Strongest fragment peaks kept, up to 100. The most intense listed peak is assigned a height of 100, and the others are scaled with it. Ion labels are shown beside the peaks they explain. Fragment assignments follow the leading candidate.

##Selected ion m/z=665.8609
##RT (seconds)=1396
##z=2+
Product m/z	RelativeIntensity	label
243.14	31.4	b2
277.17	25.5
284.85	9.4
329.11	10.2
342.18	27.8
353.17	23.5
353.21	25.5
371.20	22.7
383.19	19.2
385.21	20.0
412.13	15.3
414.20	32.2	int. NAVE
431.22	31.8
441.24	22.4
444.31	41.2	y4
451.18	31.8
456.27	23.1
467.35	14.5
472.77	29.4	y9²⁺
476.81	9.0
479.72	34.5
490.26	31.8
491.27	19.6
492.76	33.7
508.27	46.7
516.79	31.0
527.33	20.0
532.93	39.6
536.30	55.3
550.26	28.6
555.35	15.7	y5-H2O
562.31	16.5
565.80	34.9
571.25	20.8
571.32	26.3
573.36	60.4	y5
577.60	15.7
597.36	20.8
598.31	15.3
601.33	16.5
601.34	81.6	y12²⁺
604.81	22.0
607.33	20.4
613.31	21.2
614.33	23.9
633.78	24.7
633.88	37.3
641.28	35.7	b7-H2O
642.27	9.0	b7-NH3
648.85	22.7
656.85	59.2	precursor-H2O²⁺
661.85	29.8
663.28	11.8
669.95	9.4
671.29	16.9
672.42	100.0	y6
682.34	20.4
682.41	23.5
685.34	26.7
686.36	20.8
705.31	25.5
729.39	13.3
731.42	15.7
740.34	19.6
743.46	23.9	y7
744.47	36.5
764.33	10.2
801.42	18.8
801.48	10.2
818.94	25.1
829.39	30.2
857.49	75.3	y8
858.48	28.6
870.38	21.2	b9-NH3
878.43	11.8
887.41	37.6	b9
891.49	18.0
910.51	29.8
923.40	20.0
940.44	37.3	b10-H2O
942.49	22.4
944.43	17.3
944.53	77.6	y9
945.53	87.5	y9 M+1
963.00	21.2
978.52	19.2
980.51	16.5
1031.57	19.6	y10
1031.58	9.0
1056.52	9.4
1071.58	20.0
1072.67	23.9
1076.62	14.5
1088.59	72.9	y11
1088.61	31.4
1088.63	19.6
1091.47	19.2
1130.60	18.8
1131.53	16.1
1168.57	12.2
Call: EIGSSNAVEALIK
Estimated probability: 0.99
Modified residues: none | Chemical formula: C57H99N15O21 | Precursor mass error: -5.1 ppm | Source protein: Ankycorbin (RAI14, Q9P0K7) | Residues: 194-206 | Protein's organism: Homo sapiens | Precursor neutral mass: 1329.707 Da | Termini: one end was not made by the enzyme

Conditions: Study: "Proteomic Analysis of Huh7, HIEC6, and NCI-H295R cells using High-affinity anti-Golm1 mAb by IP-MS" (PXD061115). Sample origin: Homo sapiens. Immunoprecipitation coupled to mass spectrometry was used to find proteins interacting with Golm1 (GP73). A high-affinity anti-Golm1 monoclonal antibody or control IgG was used to pull down proteins from human cell line lysates, and proteins enriched in or exclusive to the Golm1 pull-down were considered putative partners. The sample: strain: NCI-H295R; treatment: control IgG pull-down; extract: immunoprecipitation. The enzyme used for digestion was trypsin. MS/MS acquired on Bruker Daltonics timsTOF series.